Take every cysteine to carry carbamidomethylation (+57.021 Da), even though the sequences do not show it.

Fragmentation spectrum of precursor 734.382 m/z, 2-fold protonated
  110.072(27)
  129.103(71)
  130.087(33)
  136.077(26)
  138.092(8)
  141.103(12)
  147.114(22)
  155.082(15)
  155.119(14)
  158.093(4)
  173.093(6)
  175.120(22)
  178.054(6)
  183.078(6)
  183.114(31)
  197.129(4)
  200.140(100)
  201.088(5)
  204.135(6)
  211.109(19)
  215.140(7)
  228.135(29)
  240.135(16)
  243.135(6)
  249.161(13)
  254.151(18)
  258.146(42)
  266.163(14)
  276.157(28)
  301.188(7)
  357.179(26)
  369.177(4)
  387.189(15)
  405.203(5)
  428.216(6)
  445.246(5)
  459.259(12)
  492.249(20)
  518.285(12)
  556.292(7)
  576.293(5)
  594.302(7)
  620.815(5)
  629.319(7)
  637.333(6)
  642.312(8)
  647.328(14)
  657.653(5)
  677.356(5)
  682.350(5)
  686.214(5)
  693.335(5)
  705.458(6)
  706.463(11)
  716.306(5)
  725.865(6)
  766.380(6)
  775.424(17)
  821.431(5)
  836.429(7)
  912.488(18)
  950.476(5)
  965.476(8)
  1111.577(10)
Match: NLEAQHKELEEK, probability 99%
Modified residues: none
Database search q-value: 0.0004
Neutral mass: 1466.749 Da
Peak annotations: Imm-H at 110.07, y_1-H2O+ at 129.10, y_1-NH3+ at 130.09, y_1+ at 147.11, internal EA-CO at 173.09, internal EA-H2O at 183.08, a_2+ at 200.14, internal EA at 201.09, b_2-NH3+ at 211.11, internal LE-CO at 215.14, b_2+ at 228.14, internal LE at 243.14, y_2-H2O+ at 258.15, internal HK at 266.16, y_2+ at 276.16, b_3+ at 357.18, y_3-H2O+ at 387.19, y_3+ at 405.20, b_4+ at 428.22, y_4+ at 518.29, y_9++ at 556.29, y_10++ at 620.82, y_5-H2O+ at 629.32, y_5+ at 647.33, y_11++ at 677.36, b_6+ at 693.34, precursor-NH3++ at 725.87, y_6+ at 775.42, b_7+ at 821.43, y_7+ at 912.49, b_8+ at 950.48, y_9+ at 1111.58

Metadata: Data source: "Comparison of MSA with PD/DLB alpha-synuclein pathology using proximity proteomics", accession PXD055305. Taxon: Homo sapiens. Sample details: material: post-mortem brain sections (striatum and midbrain, pooled); extract: streptavidin bead capture of BAR-biotinylated proteins. Digest: trypsin. Fragmentation was carried out by HCD, with Orbitrap Fusion as the instrument.